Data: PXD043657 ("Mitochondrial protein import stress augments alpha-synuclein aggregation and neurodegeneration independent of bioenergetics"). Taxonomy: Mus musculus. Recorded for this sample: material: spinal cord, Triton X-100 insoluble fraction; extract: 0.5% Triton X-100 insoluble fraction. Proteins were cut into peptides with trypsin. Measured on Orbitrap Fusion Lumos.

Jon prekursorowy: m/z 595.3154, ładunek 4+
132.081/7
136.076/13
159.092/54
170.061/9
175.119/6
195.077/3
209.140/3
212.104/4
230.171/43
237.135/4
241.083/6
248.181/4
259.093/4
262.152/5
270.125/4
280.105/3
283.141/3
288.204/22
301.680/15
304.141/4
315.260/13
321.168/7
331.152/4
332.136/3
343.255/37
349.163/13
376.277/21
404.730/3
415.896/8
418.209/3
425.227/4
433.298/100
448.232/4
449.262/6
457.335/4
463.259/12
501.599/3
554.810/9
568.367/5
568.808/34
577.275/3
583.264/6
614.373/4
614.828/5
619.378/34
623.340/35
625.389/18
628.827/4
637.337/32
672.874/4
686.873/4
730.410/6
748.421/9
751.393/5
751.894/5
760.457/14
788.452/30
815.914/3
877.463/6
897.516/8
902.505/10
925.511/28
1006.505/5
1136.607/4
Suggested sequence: (+229.16)-LPQGYHPNHVEEEWGK(+229.16) (0.99)
Modified residues: a TMT 6/10/11-plex tag on the N-terminus and a TMT 6/10/11-plex tag on K16; Chemical formula: C103[13C]8H162N26[15N]2O30; Theoretical neutral mass: 2377.2221 Da; Error: +4.4 ppm; Matched intensity: 78%; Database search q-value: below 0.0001; From protein: Microtubule-actin cross-linking factor 1, isoforms 1/2/3/4 (Macf1, Q9QXZ0); Protein positions: 392-407; Protein's organism: Mus musculus; Neutral mass: 2377.232 Da; Order not fixed by the main ion series: P2-Q3, P7-N8
Fragment ions:
376.277 y1
433.298 y2
619.378 y3
748.421 y4
877.463 y5
1006.505 y6
343.255 b1
568.367 b3
625.389 b4
788.452 b5
925.511 b6
463.259 b6^2
1136.607 b8
568.808 b8^2
637.337 b9^2
425.227 b9^3
686.873 b10^2
751.393 b11^2
815.914 b12^2
301.680 y3-17^2
730.410 y4-18
628.827 b9-17^2
315.260 a1
760.457 a5
897.516 a6
209.140 int HV-28
212.104 int PN
237.135 int HV
241.083 int EE-18
259.093 int EE
283.141 int PQG
349.163 int HPN
448.232 int PNHV
577.275 int PNHVE
583.264 int PQGYH
136.076 Imm-Y
159.092 Imm-W
230.171 whole tag
751.894 b11^2+i